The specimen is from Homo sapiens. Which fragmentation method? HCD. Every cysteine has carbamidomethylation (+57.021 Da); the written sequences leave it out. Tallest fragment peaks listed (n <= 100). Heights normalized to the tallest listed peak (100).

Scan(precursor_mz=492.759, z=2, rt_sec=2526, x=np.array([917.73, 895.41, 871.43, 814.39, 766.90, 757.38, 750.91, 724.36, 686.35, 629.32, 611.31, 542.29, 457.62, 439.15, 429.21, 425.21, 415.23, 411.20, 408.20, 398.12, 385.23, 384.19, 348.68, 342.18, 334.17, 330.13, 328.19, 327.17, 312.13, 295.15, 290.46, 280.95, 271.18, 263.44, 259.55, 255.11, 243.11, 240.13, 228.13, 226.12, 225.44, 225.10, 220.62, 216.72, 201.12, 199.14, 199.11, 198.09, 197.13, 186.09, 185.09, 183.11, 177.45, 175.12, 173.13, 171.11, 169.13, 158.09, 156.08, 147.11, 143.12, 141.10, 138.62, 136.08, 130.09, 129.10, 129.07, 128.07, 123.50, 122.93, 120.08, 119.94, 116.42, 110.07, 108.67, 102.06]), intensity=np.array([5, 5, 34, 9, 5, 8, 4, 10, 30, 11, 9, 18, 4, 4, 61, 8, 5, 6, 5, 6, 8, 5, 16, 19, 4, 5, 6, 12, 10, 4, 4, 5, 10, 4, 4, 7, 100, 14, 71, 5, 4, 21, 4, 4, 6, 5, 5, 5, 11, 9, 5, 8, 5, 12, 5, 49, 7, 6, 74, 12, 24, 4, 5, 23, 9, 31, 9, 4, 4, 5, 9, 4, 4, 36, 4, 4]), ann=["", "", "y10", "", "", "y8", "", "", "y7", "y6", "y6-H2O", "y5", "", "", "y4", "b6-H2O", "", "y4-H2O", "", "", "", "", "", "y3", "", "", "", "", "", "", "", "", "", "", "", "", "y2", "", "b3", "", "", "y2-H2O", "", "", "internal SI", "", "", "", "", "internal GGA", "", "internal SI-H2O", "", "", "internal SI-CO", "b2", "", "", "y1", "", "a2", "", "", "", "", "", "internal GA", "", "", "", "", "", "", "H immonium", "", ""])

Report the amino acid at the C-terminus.
H = histidine.

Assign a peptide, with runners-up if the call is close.
LGGAGSISVSH (almost certain, 99%)

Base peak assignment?
m/z 243.11 corresponds to y2, i.e. the last 2 residues (SH), charge 1+.

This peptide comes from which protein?
Keratin, type II cytoskeletal 2 oral (KRT76, Q01546), residues 585 to 595.

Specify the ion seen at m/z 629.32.
The peak at m/z 629.32 is the ion y6, which here means the last 6 residues (SISVSH), charge 1+.